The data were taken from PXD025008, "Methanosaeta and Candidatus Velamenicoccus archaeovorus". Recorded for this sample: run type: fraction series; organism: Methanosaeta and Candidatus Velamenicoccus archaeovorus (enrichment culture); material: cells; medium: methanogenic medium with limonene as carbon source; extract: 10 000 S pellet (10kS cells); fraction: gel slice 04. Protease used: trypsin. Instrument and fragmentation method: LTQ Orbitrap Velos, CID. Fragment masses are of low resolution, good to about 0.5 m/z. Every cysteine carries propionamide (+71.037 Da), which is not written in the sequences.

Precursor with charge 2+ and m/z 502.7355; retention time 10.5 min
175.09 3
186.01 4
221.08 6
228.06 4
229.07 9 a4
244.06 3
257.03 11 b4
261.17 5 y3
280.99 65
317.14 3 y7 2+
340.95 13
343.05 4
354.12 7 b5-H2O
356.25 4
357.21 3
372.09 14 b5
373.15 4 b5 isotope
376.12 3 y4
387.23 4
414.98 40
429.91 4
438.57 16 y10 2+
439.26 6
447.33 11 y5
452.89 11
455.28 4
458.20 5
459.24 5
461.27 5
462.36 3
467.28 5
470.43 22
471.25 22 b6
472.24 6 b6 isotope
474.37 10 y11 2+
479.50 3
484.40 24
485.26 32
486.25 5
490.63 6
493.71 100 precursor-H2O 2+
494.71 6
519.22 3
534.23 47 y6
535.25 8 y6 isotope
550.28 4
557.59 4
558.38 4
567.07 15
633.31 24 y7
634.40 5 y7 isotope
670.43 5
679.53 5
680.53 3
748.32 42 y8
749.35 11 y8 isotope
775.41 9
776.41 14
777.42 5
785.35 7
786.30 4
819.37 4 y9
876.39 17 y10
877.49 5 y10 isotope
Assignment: GAGADVSADGGK
Certainty: confident, 99%
Calculated mass: 1003.4571 Da
Precursor mass error: -0.6 ppm
Cleavages seen: 9 of 11
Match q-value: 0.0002
Neutral mass: 1003.456 Da
Residues the ladder does not order: G10-K12